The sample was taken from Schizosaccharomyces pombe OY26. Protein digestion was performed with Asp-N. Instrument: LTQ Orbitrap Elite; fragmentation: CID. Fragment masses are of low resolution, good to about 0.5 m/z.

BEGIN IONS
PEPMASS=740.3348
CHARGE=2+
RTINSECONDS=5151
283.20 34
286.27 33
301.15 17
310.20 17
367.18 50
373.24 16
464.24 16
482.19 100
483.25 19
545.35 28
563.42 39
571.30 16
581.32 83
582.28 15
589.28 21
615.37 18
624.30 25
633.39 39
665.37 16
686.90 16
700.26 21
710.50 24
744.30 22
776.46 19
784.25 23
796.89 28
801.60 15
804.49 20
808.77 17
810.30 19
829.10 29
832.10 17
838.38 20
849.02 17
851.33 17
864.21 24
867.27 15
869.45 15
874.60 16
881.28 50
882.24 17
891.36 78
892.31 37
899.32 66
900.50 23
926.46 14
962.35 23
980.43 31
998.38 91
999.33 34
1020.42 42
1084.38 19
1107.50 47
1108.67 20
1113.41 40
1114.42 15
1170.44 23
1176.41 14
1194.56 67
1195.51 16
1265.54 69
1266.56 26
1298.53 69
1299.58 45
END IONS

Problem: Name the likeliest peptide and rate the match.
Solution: DVASSEFYVDGKY
Reliability: 0.99
Could also be: none

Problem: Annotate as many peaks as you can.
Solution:
- 286.27: b3
- 310.20: y2
- 367.18: y3
- 464.24: y4-H2O
- 482.19: y4
- 483.25: y4 13C
- 571.30: b6-H2O
- 581.32: y5
- 582.28: y5 13C
- 589.28: b6
- 633.39: y11(2+)
- 744.30: y6
- 891.36: y7
- 892.31: y7 13C
- 899.32: b8
- 900.50: b8 13C
- 980.43: b9-H2O
- 998.38: b9
- 999.33: b9 13C
- 1020.42: y8
- 1107.50: y9
- 1108.67: y9 13C
- 1113.41: b10
- 1114.42: b10 13C
- 1170.44: b11
- 1194.56: y10
- 1195.51: y10 13C
- 1265.54: y11
- 1266.56: y11 13C
- 1298.53: b12
- 1299.58: b12 13C

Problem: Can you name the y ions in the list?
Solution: y2, y3, y4, y5, y6, y7, y8, y9, y10 and y11.